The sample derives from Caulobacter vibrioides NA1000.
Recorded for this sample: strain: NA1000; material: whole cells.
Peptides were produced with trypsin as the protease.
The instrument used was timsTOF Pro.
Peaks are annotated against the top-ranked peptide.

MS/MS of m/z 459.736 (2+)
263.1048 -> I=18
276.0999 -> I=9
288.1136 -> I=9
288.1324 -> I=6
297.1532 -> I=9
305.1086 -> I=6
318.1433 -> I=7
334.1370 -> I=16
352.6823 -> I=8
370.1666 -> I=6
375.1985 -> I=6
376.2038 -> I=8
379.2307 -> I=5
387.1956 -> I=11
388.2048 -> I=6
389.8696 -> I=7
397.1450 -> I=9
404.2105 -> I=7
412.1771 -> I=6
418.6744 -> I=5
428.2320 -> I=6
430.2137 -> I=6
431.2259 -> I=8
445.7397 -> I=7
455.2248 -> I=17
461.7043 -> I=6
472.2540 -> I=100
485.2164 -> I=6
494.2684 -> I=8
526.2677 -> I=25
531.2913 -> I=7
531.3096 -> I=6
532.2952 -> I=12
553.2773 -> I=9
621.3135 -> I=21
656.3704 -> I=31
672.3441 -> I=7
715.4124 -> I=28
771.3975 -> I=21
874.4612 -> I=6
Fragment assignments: [(375.1985, "y3 +AER"), (472.2540, "y4 +P"), (656.3704, "y6 +AL"), (771.3975, "y7 +D"), (263.1048, "b2 +FD"), (334.1370, "b3 +A"), (455.2248, "y4-17"), (526.2677, "b5-18")]
ID: FDALPAER (confidence 99%)
Mods: none
Formula: C41H63N11O13
Observed mass: 917.457 Da